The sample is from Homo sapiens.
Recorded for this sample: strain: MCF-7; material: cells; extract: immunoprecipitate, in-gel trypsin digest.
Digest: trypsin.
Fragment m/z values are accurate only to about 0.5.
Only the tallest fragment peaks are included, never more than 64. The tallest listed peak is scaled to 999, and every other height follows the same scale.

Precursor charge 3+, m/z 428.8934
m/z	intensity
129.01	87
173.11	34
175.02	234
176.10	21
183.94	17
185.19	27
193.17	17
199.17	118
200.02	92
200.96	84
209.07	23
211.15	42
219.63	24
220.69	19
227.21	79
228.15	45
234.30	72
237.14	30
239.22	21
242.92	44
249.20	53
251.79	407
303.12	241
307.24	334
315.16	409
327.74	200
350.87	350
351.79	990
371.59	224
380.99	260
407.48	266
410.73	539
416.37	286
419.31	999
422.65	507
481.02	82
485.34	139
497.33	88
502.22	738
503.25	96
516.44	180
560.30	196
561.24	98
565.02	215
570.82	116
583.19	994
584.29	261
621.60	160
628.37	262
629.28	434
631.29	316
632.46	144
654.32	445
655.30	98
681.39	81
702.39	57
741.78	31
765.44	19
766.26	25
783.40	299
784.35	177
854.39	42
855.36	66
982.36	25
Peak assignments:
b5: 583.19
y6(2+): 351.79
y4: 502.22
b6: 654.32
y4(2+): 251.79
y5: 631.29
b7: 783.40
y7(2+): 416.37
b5+i: 584.29
y2: 303.12
y1: 175.02
b6(2+): 327.74
y9(2+): 516.44
b7+i: 784.35
y5+i: 632.46
b6+i: 655.30
y4+i: 503.25
y8(2+): 481.02
y6: 702.39
b8: 854.39
y5(3+): 211.15
b2-NH3: 237.14
b9: 982.36
b7-NH3: 766.26
Ranked matches:
1) [+26.0157]-ARAEEAEAQKR - likely
Measured neutral mass: 1283.658 Da